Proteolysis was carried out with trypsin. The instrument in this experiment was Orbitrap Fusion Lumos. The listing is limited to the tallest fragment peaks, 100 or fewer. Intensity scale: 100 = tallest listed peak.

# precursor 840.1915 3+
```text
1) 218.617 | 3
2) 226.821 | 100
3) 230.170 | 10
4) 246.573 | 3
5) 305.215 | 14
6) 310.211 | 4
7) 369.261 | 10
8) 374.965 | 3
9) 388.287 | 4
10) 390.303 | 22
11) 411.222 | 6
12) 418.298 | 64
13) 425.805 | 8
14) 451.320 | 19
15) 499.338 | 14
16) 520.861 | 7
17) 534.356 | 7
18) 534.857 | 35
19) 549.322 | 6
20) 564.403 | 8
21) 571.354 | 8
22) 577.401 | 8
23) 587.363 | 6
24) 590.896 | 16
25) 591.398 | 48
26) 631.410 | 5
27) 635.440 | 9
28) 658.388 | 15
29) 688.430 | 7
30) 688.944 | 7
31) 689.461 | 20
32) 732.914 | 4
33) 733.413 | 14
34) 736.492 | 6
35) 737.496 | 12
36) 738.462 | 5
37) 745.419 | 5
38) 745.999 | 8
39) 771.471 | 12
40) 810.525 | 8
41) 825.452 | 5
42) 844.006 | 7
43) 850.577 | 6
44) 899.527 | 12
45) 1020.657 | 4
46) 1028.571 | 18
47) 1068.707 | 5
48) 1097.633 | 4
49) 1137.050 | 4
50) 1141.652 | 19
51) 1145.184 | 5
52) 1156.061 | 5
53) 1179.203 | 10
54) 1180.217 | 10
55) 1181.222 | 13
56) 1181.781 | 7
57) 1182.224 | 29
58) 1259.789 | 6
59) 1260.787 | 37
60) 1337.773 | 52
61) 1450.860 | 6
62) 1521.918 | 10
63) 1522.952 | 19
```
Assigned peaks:
y5	571.35
y6 +S	658.39
y7 +I	771.47
y8 +Q	899.53
y9 +E	1028.57
y10 +I	1141.65
y12 +PV	1337.77
y13 +L	1450.86
y14 +A	1521.92
b1(2+) +[+304.2071]-K[+304.2071]	369.26
b2(2+) +I	425.81
b3(2+) +F	499.34
b4 +A	1068.71
b4(2+)	534.86
b5 +L	1181.78
b5(2+)	591.40
b7(2+) +PV	689.46
b8(2+) +I	746.00
b9(2+) +E	810.53
b6-NH3(2+)	631.41
b8-NH3(2+)	737.50
parent(2+)	1259.79
internal LPV	310.21
tag ion	305.22
Matches:
  [+304.2071]-K[+304.2071]IFALPVIEQISPVLSR (0.99)
PTMs: a TMTpro tag on the N-terminus and a TMTpro tag on K1 | Backbone bonds with an ion: 11 of 16 | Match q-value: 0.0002